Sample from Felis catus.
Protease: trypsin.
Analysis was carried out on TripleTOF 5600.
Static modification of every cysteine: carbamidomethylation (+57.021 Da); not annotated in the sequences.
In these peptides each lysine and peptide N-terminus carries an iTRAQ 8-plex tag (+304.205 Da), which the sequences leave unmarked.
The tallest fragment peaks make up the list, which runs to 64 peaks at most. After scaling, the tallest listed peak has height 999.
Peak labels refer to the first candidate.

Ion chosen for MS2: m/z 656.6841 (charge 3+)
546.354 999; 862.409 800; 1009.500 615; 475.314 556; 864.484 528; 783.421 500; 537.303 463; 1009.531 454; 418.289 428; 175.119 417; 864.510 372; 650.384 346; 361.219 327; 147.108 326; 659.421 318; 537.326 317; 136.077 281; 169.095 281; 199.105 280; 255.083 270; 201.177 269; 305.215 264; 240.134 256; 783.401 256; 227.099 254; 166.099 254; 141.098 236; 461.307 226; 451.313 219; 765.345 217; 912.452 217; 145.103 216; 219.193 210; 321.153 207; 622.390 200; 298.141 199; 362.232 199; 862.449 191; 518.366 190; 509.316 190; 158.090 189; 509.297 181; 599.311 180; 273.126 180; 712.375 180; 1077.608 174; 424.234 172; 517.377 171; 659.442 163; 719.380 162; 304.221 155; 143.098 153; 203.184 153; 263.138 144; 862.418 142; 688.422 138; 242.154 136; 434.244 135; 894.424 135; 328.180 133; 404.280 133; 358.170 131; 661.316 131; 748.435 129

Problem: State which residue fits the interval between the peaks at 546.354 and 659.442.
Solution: The spacing comes out at 113.088. That corresponds to leucine or isoleucine (L/I), residue mass 113.084.

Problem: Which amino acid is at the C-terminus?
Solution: The residue is arginine (R).

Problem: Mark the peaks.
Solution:
175.119  y1+
712.375  y5+
783.421  y6+
912.452  y7+
1009.500  y8+
418.289  b1+
475.314  b2+
546.354  b3+
659.442  b4+
158.090  y1-NH3+
321.153  y2-NH3+
518.366  a3+
298.141  int(PEA)
136.077  imm Y

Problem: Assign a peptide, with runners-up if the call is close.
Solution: LGALQGDPEALNFYR
Estimated confidence: very strong, 99%
Lower-ranked matches: -

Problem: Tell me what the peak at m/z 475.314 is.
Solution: m/z 475.314 is assigned as b2+, that is, the first 2 residues (LG), charge 1+.